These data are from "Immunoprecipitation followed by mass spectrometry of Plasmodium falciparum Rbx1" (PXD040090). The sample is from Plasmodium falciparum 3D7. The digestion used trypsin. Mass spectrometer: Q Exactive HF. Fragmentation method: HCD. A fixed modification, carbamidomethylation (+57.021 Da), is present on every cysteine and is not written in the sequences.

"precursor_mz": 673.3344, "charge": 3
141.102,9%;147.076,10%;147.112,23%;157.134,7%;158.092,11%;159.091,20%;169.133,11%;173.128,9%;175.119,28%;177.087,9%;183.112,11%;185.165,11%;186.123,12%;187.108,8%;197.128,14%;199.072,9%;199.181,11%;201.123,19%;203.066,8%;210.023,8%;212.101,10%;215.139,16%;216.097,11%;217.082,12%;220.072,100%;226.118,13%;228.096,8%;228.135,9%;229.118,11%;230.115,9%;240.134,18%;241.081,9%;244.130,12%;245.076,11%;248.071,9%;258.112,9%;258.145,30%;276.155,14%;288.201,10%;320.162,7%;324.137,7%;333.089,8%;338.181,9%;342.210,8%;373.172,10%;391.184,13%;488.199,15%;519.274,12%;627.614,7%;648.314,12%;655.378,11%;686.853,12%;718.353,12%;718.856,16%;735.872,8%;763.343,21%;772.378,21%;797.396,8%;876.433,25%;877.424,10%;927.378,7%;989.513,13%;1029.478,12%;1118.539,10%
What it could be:
#1 KNVDSEVQEIIDEKDEK [confident, 99%]
Elemental formula: C84H140N22O35
Calculated monoisotopic mass: 2016.9851 Da
Mass error: -1.9 ppm
Bonds covered: 11 of 16
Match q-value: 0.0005
Protein match: Early transcribed membrane protein 10.2 (PF3D7_1033200, Q8IJ76)
Neutral mass: 2016.981 Da
Order not shown by the fragments: K1-V3, D4-V7
Labelled peaks: 147.112: y1, 276.155: y2, 391.184: y3, 519.274: y4, 648.314: y5, 763.343: y6, 876.433: y7, 989.513: y8, 1118.539: y9, 342.210: b3, 772.378: b7, 1029.478: b9, 258.145: y2-H2O, 373.172: y3-H2O, 226.118: b2-NH3, 488.199: int. DEKD